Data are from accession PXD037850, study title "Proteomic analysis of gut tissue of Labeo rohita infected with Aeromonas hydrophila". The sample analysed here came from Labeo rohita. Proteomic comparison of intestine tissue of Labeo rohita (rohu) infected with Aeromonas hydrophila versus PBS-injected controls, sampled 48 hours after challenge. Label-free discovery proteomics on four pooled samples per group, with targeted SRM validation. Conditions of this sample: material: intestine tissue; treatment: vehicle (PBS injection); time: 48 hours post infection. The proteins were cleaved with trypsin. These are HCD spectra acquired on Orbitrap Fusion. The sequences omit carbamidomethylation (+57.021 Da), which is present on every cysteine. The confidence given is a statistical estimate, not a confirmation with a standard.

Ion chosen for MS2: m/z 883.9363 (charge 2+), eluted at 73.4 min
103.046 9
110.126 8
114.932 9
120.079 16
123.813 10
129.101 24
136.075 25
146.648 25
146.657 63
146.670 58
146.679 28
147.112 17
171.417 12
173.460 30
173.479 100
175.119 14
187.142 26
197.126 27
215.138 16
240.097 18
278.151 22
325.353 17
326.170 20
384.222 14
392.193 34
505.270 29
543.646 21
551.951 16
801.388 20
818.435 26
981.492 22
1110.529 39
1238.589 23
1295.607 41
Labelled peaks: [(147.11, "y1"), (278.15, "y2"), (392.19, "y3"), (505.27, "y4"), (818.44, "y7"), (981.49, "y8"), (1110.53, "y9"), (1238.59, "y10"), (1295.61, "y11"), (215.14, "b2"), (129.10, "y1-H2O"), (197.13, "b2-H2O"), (326.17, "b3-H2O"), (187.14, "a2"), (136.08, "Y immonium")]
Shortlist: {"ITEQGQEYEALLNMK": "99%"}
Elemental formula: C76H123N19O27S | Monoisotopic mass: 1765.8557 Da | Precursor mass error: +1.4 ppm | Precursor neutral mass: 1765.858 Da